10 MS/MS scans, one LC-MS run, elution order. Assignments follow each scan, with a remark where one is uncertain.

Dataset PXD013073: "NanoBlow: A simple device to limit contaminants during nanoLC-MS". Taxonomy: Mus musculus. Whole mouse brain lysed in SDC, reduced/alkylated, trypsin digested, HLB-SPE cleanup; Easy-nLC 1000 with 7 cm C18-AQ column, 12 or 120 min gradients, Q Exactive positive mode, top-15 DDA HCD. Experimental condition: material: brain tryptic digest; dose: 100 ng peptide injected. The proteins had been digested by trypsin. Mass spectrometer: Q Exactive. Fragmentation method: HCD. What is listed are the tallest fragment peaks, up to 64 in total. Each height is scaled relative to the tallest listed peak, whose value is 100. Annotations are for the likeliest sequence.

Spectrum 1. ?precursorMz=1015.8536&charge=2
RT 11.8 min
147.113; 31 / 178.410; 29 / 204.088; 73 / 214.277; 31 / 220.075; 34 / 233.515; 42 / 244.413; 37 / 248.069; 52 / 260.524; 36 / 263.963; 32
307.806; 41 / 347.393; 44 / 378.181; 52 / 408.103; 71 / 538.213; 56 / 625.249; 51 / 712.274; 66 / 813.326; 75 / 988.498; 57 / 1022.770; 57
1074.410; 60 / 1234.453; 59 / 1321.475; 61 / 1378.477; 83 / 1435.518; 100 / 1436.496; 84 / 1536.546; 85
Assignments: no ion series assigned
First choice: unknown

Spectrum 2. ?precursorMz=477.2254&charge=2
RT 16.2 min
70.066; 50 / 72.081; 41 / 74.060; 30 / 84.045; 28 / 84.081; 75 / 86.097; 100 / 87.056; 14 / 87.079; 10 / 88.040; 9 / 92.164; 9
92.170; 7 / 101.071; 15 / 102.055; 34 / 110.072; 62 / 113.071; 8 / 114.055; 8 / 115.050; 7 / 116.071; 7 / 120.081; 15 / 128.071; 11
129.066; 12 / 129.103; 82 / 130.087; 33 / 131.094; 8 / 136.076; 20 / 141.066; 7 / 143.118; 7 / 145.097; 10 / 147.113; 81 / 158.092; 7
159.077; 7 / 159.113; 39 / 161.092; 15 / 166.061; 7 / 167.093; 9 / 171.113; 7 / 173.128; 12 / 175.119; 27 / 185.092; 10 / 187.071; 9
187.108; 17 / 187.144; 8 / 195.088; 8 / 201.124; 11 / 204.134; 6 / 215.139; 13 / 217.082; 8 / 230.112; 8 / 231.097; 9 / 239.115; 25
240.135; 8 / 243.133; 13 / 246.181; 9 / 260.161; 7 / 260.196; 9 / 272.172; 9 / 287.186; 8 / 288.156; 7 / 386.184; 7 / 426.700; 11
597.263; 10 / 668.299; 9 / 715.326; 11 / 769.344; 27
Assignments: 74.060 a1, 84.045 imm. E-H2O, 84.081 imm. K-NH3, 102.055 imm. E, 110.072 imm. H, 120.081 imm. F, 129.103 y1-H2O, 130.087 y1-NH3, 136.076 imm. Y, 147.113 y1, 239.115 b2, 386.184 b3, 426.700 y6(2+), 715.326 y5
First choice: THFEYEK
Confidence in the match: about even
Alternative assignments: n/a

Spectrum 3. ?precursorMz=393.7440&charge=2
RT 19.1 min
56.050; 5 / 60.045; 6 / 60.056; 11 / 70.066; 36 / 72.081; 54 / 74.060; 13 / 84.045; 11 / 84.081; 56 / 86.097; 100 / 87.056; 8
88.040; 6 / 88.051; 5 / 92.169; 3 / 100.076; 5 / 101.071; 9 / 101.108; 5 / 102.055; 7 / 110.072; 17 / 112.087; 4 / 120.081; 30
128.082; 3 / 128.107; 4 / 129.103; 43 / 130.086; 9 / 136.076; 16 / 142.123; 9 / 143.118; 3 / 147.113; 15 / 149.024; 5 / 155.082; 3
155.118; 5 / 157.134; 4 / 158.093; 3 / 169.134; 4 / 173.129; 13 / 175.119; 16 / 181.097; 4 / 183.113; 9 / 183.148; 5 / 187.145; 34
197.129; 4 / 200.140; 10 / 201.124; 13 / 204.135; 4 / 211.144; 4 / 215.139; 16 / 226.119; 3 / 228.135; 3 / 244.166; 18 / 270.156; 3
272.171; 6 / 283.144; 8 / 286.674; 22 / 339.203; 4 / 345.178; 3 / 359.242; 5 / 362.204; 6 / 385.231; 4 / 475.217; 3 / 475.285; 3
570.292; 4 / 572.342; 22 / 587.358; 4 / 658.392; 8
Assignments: no ion series assigned
First choice: not identified

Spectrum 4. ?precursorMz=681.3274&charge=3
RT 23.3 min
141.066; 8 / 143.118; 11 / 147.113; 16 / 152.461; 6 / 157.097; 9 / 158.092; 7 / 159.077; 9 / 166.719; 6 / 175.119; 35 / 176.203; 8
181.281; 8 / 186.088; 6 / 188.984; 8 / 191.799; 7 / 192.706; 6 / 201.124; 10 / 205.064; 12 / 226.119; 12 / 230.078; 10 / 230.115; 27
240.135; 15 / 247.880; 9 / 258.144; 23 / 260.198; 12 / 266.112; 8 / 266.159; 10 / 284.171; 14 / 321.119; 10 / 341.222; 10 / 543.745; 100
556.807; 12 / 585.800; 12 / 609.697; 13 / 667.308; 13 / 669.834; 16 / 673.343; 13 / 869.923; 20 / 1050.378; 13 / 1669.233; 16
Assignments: no ion series assigned
First choice: no reliable match

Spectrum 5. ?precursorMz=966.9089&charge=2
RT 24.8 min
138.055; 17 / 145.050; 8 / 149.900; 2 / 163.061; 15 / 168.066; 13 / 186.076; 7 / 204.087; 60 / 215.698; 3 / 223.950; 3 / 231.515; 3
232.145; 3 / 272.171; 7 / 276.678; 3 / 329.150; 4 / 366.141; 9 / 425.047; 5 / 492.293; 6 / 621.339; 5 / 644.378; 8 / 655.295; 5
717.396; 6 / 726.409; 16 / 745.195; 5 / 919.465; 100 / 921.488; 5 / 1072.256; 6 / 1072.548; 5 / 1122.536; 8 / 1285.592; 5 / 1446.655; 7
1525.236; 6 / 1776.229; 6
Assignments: no ion series assigned
First choice: unknown

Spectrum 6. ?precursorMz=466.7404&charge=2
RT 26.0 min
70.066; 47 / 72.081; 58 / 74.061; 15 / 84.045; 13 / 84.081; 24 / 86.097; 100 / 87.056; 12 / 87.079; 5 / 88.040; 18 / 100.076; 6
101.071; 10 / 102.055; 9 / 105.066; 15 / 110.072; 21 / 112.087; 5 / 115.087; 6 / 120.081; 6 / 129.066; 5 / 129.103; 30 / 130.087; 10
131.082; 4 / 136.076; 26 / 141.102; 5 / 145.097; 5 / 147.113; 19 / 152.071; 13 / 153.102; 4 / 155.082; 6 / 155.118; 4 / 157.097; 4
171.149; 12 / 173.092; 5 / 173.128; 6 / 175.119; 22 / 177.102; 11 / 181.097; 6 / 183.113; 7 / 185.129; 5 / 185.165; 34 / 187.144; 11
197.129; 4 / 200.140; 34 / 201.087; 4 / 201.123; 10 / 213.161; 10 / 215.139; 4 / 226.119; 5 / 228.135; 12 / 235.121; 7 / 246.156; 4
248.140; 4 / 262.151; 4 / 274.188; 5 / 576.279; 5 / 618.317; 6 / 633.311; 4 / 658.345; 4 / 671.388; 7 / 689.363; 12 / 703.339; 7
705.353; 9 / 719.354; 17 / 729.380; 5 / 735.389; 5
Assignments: no ion series assigned
First choice: not identified

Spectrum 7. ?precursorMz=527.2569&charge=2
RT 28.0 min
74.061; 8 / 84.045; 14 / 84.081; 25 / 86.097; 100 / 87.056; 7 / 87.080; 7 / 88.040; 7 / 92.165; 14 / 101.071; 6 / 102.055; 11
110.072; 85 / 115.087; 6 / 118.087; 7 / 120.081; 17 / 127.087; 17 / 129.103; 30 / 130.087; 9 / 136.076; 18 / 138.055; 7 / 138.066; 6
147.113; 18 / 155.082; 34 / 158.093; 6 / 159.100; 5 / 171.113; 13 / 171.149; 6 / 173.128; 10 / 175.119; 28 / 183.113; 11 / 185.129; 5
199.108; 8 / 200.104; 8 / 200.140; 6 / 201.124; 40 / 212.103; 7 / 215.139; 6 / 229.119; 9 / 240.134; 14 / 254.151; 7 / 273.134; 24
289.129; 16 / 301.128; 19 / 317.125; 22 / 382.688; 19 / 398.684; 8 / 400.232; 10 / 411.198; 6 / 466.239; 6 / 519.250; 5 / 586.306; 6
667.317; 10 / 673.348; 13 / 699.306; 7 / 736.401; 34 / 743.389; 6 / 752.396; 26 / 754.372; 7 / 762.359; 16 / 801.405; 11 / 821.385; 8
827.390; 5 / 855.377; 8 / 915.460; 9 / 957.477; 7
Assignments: no ion series assigned
First choice: no reliable match

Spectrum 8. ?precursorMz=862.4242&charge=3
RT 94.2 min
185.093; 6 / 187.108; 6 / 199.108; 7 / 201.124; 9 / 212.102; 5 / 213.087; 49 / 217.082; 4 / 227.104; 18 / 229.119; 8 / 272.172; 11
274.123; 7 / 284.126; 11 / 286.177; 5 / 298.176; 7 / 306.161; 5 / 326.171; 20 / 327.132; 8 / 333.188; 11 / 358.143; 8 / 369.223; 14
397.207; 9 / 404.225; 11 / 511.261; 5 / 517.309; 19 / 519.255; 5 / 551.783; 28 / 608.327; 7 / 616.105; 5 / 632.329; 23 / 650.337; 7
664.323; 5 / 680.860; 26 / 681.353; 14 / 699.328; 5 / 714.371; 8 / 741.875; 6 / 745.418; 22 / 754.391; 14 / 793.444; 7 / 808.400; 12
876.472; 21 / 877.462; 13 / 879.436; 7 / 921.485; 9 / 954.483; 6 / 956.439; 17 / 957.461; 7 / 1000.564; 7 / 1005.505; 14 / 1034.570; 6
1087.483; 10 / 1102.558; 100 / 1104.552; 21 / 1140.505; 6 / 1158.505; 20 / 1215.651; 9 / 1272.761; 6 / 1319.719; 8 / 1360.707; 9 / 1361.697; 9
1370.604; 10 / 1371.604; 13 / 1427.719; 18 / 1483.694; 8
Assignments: 284.126 b4-NH3(2+), 326.171 internal PDL, 333.188 y3, 358.143 internal PEM, 397.207 internal APDL, 404.225 y4, 517.309 y5, 551.783 y10(2+), 608.327 y11(2+), 632.329 y6, 714.371 y13(2+), 745.418 y7, 876.472 y8, 1005.505 y9, 1102.558 y10, 1140.505 b10-NH3, 1215.651 y11, 1427.719 y13
First choice: EYYKNGTVMAPDLPEMLDLAGTR picked at isotope +1
Confidence in the match: highly likely
Alternative assignments: n/a

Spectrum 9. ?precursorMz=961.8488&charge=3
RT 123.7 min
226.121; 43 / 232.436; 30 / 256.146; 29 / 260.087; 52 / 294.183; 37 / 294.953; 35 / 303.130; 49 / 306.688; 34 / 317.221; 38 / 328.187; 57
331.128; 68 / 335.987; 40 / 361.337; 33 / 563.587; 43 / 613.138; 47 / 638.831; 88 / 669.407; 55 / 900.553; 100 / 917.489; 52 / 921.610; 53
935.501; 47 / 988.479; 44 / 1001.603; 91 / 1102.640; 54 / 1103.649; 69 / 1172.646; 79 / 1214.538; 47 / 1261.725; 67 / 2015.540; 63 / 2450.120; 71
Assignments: no ion series assigned
First choice: none found

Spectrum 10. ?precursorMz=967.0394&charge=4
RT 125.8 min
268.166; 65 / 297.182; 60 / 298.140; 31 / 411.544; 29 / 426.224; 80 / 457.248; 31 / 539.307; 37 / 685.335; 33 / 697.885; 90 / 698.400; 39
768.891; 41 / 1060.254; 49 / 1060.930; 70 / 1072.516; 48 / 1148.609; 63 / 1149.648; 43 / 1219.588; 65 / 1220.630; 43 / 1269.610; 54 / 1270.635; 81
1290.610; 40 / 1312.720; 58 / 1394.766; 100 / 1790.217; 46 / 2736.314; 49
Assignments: no ion series assigned
First choice: unassigned